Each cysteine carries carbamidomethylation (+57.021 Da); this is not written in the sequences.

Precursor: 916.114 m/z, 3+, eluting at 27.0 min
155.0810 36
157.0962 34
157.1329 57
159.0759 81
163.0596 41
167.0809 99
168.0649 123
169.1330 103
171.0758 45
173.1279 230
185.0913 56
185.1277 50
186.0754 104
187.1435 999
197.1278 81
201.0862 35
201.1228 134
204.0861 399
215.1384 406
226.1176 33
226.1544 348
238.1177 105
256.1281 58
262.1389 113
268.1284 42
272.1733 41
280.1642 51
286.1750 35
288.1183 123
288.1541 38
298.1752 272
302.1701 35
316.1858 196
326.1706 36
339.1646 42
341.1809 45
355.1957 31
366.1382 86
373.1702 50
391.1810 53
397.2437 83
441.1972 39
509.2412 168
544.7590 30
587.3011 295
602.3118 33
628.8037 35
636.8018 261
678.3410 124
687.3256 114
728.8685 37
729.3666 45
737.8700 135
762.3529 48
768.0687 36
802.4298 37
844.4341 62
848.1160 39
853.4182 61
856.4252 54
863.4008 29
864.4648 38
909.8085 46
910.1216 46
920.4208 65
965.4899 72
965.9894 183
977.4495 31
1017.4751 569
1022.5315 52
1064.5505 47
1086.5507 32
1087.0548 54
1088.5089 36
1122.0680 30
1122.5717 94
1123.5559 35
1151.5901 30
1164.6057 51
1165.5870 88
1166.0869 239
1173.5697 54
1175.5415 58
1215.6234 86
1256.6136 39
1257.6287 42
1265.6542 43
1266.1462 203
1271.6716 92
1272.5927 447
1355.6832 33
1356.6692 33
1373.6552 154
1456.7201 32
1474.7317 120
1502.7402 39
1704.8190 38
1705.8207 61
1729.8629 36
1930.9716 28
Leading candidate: ALTSQTGSSSGPVTVTPSAPGTTTCQPR
Conf.: near certain, 99%
Calculated mass: 2745.3239 Da
Stretches of unproven order: A1-L2, S4-T6, G7-S10, P12-V13, T14-V15, P20-G21, T23-Q26, P27-R28
Fragment assignments: 157.1329: a2; 185.1277: b2; 226.1176: internal APG; 238.1177: internal PSA-H2O; 256.1281: internal PSA; 272.1733: y2; 280.1642: internal PVT-H2O; 286.1750: b3; 298.1752: internal PVT; 302.1701: internal LTS; 341.1809: internal SGPV; 355.1957: b4-H2O; 373.1702: y6-NH3++; 397.2437: internal PVTV; 509.2412: y9++; 544.7590: y10++; 602.3118: b6; 636.8018: y12++; 687.3256: y13++; 762.3529: y6; 863.4008: y7; 920.4208: b10; 977.4495: b11; 1017.4751: y9; 1088.5089: y10; 1173.5697: b13; 1175.5415: y11; 1256.6136: b14-H2O; 1272.5927: y12; 1355.6832: b15-H2O; 1356.6692: b15-NH3; 1373.6552: parent++; 1456.7201: b16-H2O; 1474.7317: b16; 1729.8629: b19

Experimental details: Enzyme: trypsin. Peptide fragmentation: HCD.